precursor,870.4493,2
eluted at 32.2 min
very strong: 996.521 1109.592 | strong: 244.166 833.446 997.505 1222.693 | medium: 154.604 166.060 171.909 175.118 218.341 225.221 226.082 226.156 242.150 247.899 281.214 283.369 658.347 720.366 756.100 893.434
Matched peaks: 175.12 [y1], 720.37 [y6], 833.45 [y7], 996.52 [y8], 1109.59 [y9], 1222.69 [y10], 242.15 [int(QL)]
Peptide call: SSSQQLIYIESNSKR - 90%
Modified residues: none
Error: -0.5 ppm
Bonds covered: 6 of 14
Protein: Exosome non-catalytic core subunit (CAALFM_C101160CA, A0A1D8PCE7)
Position in protein: 53-67
Species: Candida albicans

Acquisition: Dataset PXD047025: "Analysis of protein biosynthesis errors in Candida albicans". Sample source (organism): Candida albicans. Conditions of this sample: strain: T0; genotype: wild type; material: cells; medium: YPD; time: exponential phase (OD 1.0-1.5). Digested with trypsin. Note that the instrument was Q Exactive.